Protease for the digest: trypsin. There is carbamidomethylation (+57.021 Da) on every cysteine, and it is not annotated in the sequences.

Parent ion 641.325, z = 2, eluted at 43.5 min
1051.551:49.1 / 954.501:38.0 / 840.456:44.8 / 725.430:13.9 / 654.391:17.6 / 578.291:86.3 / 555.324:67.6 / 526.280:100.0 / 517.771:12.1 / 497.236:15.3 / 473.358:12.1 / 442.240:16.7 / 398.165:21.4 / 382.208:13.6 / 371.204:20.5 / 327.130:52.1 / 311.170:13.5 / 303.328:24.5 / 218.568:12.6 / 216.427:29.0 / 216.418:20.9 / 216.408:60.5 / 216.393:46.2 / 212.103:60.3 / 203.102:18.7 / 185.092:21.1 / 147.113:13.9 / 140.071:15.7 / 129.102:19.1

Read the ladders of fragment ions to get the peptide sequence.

The neutral mass is 1280.635 Da for the 2+ precursor at m/z 641.325.

We read the y series from the C-terminus, starting from water plus a proton (19.018):
y1 147.113: +128.095 = K
y3 371.204: +224.091 = tentatively H + S, order unknown
y4 442.240: +71.036 = A
y5 555.324: +113.084 = L/I
y6 654.391: +99.067 = V
y7 725.430: +71.039 = A
y8 840.456: +115.026 = D
y9 954.501: +114.045 = N
y10 1051.551: +97.050 = P
What is left from the last y ion to MH+: 230.09 = tentatively E + T, or M + V, order unknown

Together the steps give (230.09 Da)PNDAVLA(224.091 Da)K, with each open stretch written as its mass. L = Leu or Ile.

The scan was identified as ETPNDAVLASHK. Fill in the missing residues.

ET accounts for the 230.09 gap (calc. 230.090).
SH accounts for the 224.091 gap (calc. 224.091).
Calculated mass 1280.636 Da; observed 1280.635 Da.

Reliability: 99%
Peak annotations: y1 147.113; y3 371.204; y4 442.240; y5 555.324; y6 654.391; y7 725.430; y8 840.456; y9 954.501; y10 1051.551; y10²⁺ 526.280; y1-H2O 129.102; y10-NH3²⁺ 517.771; a2 203.102; PN internal 212.103; PND internal 327.130; PNDA internal 398.165; PNDAV internal 497.236